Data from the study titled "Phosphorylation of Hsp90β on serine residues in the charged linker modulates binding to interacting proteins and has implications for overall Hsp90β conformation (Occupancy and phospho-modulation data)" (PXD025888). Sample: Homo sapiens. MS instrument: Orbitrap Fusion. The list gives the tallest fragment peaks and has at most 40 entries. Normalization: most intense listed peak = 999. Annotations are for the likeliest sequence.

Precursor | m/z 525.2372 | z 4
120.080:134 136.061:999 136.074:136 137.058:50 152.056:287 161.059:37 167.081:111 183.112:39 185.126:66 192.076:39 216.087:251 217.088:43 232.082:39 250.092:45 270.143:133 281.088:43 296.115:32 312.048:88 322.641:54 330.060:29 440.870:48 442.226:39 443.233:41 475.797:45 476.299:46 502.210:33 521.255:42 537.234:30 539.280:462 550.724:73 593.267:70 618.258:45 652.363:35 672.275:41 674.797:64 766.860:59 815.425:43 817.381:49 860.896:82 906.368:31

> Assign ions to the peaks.
136.074 = immonium Y, 183.112 = b2-H3PO4, 185.126 = y1, 270.143 = y4^2, 281.088 = b2, 442.226 = y3, 539.280 = y4, 593.267 = b12-H3PO4^2, 652.363 = y5, 674.797 = b13-H3PO4^2, 766.860 = y13^2, 815.425 = y6, 817.381 = y14^2, 860.896 = y15^2

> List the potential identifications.
LS[Phospho]PSTSGPHSHDYLPQER[Label:13C(6)15N(4)]
Match probability: 98%

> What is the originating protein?
Helicase MOV-10 (MOV10, Q9HCE1), residues 968 to 985.

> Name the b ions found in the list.
b2.

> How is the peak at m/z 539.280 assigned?
The peak at m/z 539.280 is the ion y4, which here means the last 4 residues (PQER), charge 1+.

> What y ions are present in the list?
y1, y3, y4, y5, y6, y13, y14 and y15.